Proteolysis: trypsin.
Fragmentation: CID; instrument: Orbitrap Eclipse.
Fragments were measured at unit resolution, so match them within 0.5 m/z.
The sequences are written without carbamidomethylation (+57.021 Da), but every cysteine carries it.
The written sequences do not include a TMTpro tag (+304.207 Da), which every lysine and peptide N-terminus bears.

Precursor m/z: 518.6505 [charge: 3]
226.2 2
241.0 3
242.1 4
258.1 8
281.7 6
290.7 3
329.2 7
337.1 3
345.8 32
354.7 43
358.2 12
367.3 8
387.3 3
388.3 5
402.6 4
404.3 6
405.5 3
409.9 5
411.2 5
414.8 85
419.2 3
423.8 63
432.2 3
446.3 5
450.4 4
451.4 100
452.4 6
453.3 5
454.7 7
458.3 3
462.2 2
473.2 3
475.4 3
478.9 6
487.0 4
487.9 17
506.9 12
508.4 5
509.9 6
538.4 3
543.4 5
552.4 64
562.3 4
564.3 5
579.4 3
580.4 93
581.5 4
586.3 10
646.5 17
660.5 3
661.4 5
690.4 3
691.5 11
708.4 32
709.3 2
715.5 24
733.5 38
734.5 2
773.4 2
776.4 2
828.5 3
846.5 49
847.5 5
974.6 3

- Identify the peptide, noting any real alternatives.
  1. VIESLQEK (confidence 0.99)

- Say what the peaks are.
  451.4 y1 +K | 580.4 y2 +E | 708.4 y3 +Q | 354.7 y3++ | 411.2 y4++ +L | 404.3 b1 +V | 646.5 b3 +IE | 733.5 b4 +S | 846.5 b5 +L | 423.8 b5++ | 974.6 b6 +Q | 487.9 b6++ | 552.4 b7++ +E | 690.4 y3-H2O | 691.5 y3-NH3 | 715.5 b4-H2O | 358.2 b4-H2O++ | 828.5 b5-H2O | 414.8 b5-H2O++ | 452.4 y1 M+1 | 581.5 y2 M+1 | 709.3 y3 M+1 | 734.5 b4 M+1 | 847.5 b5 M+1